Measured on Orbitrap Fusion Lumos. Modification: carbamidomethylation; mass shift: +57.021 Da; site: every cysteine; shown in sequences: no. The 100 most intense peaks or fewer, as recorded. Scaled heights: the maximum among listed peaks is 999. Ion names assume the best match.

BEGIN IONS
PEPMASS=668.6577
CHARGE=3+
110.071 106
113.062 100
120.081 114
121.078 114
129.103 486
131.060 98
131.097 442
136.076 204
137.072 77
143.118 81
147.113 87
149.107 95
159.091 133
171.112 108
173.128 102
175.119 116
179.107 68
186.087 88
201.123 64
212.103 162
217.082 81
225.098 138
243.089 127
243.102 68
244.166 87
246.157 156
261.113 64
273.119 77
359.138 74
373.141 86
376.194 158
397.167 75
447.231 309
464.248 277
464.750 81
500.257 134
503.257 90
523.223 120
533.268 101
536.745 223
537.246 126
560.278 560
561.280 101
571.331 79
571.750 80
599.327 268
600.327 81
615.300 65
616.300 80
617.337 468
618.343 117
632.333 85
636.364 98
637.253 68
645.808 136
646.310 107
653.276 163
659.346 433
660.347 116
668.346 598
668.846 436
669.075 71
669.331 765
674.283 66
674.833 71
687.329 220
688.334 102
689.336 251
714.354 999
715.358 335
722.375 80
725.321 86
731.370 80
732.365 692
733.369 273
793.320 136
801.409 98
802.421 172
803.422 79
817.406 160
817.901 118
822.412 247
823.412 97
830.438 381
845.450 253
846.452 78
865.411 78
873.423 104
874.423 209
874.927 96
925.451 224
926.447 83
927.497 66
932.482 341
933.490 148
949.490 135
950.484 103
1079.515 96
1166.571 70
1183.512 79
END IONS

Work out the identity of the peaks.
175.119 [y(1)+], 273.119 [internal ASN], 359.138 [internal PNM[Oxidation]], 376.194 [y(3)+], 447.231 [y(4)+], 500.257 [b(4)+], 536.745 [b(9)++], 537.246 [b(9)++ isotope], 571.331 [a(5)+], 571.750 [b(10)-NH3++], 599.327 [b(5)+], 600.327 [b(5)+ isotope], 617.337 [y(6)+], 618.343 [y(6)+ isotope], 645.808 [y(12)++], 646.310 [y(12)++ isotope], 674.283 [internal PNM[Oxidation]SLD], 714.354 [b(6)+], 715.358 [b(6)+ isotope], 732.365 [y(7)+], 733.369 [y(7)+ isotope], 845.450 [y(8)+], 846.452 [y(8)+ isotope], 925.451 [b(8)+], 926.447 [b(8)+ isotope], 932.482 [y(9)+], 933.490 [y(9)+ isotope], 1079.515 [y(10)+]

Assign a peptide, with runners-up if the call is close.
RNTQVDPNM[Oxidation]SLDGLASNR
Match confidence: 99%

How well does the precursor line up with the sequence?
Error in ppm: +1.1 (calculated m/z 668.6570).

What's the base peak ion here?
m/z 714.354 is assigned as b(6)+, that is, the first 6 residues (RNTQVD), charge 1+.

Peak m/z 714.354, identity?
The peak at m/z 714.354 belongs to b(6)+, i.e. the first 6 residues (RNTQVD), charge 1+.

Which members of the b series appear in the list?
b4, b5, b6, b8 and b9.